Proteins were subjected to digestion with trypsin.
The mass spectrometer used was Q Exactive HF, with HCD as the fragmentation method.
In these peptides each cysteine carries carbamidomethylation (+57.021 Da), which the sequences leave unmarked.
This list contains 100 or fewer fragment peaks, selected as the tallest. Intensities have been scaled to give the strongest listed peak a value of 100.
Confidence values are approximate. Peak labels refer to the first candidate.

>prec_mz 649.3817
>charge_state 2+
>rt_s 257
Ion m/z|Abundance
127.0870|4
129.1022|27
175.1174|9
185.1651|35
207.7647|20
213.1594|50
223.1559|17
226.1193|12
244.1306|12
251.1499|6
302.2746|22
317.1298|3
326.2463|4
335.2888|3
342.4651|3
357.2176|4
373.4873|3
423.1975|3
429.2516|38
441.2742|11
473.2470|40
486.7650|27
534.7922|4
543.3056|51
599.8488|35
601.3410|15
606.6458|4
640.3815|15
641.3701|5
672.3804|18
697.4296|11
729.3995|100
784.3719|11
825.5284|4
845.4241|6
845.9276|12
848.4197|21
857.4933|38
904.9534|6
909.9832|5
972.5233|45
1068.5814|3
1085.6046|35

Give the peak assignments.
m/z 175.1174: y1
m/z 473.2470: y4
m/z 601.3410: y5
m/z 672.3804: y6
m/z 729.3995: y7
m/z 857.4933: y8
m/z 429.2516: y8 2+
m/z 972.5233: y9
m/z 486.7650: y9 2+
m/z 1085.6046: y10
m/z 543.3056: y10 2+
m/z 599.8488: y11 2+
m/z 213.1594: b2
m/z 326.2463: b3
m/z 441.2742: b4
m/z 697.4296: b7
m/z 825.5284: b8
m/z 1068.5814: y10-NH3
m/z 534.7922: y10-NH3 2+
m/z 185.1651: a2
m/z 640.3815: precursor-H2O 2+
m/z 244.1306: internal DK

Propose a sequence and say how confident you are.
1. VLLDKGAKPNSR	99%

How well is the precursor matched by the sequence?
Using the theoretical m/z of 649.3830, one obtains an error of -2.0 ppm.

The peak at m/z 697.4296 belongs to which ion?
m/z 697.4296, ion b7, the first 7 residues (VLLDKGA), charge 1+.

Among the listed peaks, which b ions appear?
b2, b3, b4, b7 and b8.